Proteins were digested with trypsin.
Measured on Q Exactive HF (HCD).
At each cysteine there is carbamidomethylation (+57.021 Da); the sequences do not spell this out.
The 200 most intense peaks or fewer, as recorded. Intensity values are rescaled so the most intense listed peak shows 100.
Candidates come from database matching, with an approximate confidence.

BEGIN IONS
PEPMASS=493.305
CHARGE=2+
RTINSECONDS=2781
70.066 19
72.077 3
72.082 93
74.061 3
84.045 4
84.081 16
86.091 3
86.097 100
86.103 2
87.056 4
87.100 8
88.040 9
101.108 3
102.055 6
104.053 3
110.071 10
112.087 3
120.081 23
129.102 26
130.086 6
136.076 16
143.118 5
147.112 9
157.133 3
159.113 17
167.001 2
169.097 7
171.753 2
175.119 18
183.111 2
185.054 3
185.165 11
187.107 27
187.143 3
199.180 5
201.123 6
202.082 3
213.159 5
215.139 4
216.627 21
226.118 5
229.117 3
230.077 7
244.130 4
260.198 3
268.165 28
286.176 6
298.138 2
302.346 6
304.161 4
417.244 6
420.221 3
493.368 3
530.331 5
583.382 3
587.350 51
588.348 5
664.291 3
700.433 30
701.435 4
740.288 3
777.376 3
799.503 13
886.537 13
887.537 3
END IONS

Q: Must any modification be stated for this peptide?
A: The answer is no.

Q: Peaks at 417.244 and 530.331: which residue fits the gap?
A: The gap comes to 113.087. The residue that fits is leucine or isoleucine (L/I), residue mass 113.084.

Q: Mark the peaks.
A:
175.119  y1 +R
304.161  y2 +E
417.244  y3 +L
530.331  y4 +L
587.350  y5 +G
700.433  y6 +L
799.503  y7 +V
886.537  y8 +S
187.107  b2 +VS
286.176  b3 +V
169.097  b2-18
268.165  b3-18
159.113  a2
185.165  int(VL-28)
213.159  int(VL)
72.082  immonium V
84.045  immonium E-18
86.097  immonium L/I
102.055  immonium E
112.087  immonium R-17
87.100  immonium L/I isotope
701.435  y6 isotope
887.537  y8 isotope

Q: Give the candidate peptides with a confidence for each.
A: VSVLGLLER, confident

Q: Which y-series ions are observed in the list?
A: y1, y2, y3, y4, y5, y6, y7 and y8.

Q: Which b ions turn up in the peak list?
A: b2 and b3.